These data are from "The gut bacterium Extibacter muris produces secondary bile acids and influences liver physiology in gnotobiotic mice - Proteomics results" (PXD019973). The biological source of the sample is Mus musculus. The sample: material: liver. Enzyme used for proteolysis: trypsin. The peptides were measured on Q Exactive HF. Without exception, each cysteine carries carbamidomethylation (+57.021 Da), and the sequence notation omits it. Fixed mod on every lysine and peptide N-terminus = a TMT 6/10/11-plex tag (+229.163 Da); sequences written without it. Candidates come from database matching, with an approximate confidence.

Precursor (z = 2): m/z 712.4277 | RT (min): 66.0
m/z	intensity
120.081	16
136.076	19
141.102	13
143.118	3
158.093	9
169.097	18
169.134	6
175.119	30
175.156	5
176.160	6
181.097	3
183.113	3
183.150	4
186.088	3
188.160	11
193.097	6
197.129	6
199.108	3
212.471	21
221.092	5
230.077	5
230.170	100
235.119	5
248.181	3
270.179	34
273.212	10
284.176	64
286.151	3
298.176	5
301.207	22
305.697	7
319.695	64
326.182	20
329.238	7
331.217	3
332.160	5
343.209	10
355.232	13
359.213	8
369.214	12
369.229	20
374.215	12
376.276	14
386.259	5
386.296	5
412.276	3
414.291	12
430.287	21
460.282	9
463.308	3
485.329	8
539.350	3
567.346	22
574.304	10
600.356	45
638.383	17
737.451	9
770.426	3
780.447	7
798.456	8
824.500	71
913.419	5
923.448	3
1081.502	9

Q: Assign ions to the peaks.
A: 175.119 [y1], 343.209 [y3], 824.500 [y8], 301.207 [b1], 414.291 [b2], 485.329 [b3], 600.356 [b4], 798.456 [b6], 158.093 [y1-NH3], 326.182 [y3-NH3], 780.447 [b6-H2O], 273.212 [a1], 386.296 [a2], 298.176 [internal PTV], 369.214 [internal PTVA], 230.170 [whole tag]

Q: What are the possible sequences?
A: ALADPTVALPAR, 99%

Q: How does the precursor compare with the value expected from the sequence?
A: Calculation gives m/z 712.4272, hence an error of +0.8 ppm.

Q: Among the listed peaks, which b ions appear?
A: b1, b2, b3, b4 and b6.